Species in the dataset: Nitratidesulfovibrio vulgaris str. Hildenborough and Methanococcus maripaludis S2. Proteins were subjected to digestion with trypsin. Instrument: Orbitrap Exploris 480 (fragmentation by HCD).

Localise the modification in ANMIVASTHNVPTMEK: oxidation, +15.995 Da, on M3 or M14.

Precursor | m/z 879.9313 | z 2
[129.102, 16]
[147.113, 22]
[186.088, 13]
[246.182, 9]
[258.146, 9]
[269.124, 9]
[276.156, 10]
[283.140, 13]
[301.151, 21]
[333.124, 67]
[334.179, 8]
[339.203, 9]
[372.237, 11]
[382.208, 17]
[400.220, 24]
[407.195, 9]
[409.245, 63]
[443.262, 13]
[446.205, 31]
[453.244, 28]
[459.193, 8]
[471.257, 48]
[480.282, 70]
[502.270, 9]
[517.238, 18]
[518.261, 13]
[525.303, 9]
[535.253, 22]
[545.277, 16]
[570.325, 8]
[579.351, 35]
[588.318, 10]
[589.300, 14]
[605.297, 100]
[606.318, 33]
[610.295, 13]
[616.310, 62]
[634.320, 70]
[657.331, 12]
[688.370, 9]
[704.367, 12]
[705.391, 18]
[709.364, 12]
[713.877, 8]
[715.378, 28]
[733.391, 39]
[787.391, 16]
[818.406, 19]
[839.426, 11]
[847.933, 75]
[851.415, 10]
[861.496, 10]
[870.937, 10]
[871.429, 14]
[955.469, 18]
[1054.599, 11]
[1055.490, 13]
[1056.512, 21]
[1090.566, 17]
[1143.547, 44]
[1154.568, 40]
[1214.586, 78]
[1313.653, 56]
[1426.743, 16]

Site: M3. Peptide: ANM[Oxidation]IVASTHNVPTMEK. A fit to b3 at 333.124, y5 at 605.297 and y11 at 1214.586 is obtained with M3 and not with M14.

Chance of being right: 99%
Peak labels: 129.102 -> y1-H2O, 147.113 -> y1, 186.088 -> b2, 258.146 -> y2-H2O, 269.124 -> b3-CH4SO, 276.156 -> y2, 333.124 -> b3, 382.208 -> b4-CH4SO, 407.195 -> y3, 446.205 -> b4, 459.193 -> int. PTME, 545.277 -> b5, 588.318 -> a6, 605.297 -> y5, 616.310 -> b6, 657.331 -> y12(2+), 704.367 -> y6, 713.877 -> y13(2+), 787.391 -> y14(2+), 818.406 -> y7, 847.933 -> prec-CH4SO(2+), 955.469 -> y8, 1055.490 -> b10, 1056.512 -> y9, 1090.566 -> b11-CH4SO, 1143.547 -> y10, 1154.568 -> b11, 1214.586 -> y11, 1313.653 -> y12, 1426.743 -> y13